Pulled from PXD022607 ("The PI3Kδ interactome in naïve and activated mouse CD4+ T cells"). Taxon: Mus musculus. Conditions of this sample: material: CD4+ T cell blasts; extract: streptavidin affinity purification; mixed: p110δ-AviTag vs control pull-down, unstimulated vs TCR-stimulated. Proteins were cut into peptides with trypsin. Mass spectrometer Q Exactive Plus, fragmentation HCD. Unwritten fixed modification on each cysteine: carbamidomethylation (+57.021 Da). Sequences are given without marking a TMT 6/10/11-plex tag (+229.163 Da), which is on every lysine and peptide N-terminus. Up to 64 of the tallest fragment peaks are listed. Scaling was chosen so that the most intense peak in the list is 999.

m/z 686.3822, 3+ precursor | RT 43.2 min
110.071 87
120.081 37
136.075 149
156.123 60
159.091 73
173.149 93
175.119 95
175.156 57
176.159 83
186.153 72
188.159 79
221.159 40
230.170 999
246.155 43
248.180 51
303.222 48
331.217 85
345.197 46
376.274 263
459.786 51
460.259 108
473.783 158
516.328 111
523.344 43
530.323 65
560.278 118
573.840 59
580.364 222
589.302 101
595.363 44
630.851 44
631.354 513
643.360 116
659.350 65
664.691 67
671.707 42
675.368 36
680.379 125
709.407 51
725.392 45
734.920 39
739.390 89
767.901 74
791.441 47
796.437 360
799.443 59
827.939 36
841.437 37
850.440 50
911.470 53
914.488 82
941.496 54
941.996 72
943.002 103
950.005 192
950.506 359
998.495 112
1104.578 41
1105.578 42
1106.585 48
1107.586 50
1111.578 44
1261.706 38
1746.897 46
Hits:
1. TEEKISDSEGFK - 0.99
Modifications: only the fixed ones | Monoisotopic mass: 2056.1297 Da | Source protein: Splicing factor, proline- and glutamine-rich (Sfpq, Q8VIJ6) | Taxon: Mus musculus
Assignments:
120.081 → F immonium
230.170 → cleaved tag
303.222 → a1
331.217 → b1
376.274 → y1
460.259 → b2
473.783 → b4(2+)
523.344 → y2
530.323 → b5(2+)
573.840 → b6(2+)
580.364 → y3
589.302 → b3
631.354 → b7(2+)
680.379 → parent-H2O(3+)
709.407 → y4
734.920 → y9(2+)
739.390 → b9(2+)
767.901 → b10(2+)
796.437 → y5
799.443 → y10(2+)
841.437 → b11(2+)
911.470 → y6
998.495 → y7
1111.578 → y8
1261.706 → b7